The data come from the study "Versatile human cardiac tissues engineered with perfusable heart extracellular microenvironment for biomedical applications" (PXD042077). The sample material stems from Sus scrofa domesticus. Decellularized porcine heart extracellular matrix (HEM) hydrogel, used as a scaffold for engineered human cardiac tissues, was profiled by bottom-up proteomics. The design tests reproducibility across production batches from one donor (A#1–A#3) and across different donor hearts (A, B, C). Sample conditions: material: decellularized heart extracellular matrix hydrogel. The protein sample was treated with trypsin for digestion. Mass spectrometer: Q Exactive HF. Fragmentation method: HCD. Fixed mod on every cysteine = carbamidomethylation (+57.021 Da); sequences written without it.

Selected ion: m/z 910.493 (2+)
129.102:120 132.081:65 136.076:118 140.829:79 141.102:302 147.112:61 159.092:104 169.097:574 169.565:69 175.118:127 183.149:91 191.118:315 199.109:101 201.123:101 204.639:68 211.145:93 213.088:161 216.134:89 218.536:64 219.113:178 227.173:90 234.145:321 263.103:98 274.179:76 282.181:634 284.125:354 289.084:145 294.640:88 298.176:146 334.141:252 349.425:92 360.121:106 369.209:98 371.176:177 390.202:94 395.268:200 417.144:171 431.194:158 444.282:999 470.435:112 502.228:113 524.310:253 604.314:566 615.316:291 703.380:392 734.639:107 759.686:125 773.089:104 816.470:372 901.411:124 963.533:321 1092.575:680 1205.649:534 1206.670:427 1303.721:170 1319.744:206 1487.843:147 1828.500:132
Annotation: 129.10 = y1-H2O, 141.10 = int(PA-CO), 147.11 = y1, 169.10 = int(PA), 183.15 = int(PL-CO), 191.12 = a2, 201.12 = int(LS), 211.15 = int(PL), 213.09 = int(DP), 216.13 = y2-H2O, 219.11 = b2, 227.17 = int(LL), 234.15 = y2, 263.10 = int(FD), 282.18 = int(PAL), 284.13 = int(DPA), 298.18 = int(PLS), 334.14 = b3, 371.18 = int(CPL), 390.20 = int(LEF), 395.27 = int(PALL), 431.19 = b4, 444.28 = y4, 502.23 = b5, 524.31 = int(PALLE), 604.31 = y5, 615.32 = b6, 703.38 = y6, 816.47 = y7, 963.53 = y8, 1092.58 = y9, 1205.65 = y10
Sequence: AFDPALLEFLVCPLSK (99%)
Modified residues: only the fixed ones
Chemical formula: C86H134N18O23S
Monoisotopic mass: 1818.9590 Da
Bond coverage: 13 of 15
Precursor neutral mass: 1818.971 Da
Residues whose order the peaks leave open: A1-F2, P13-L14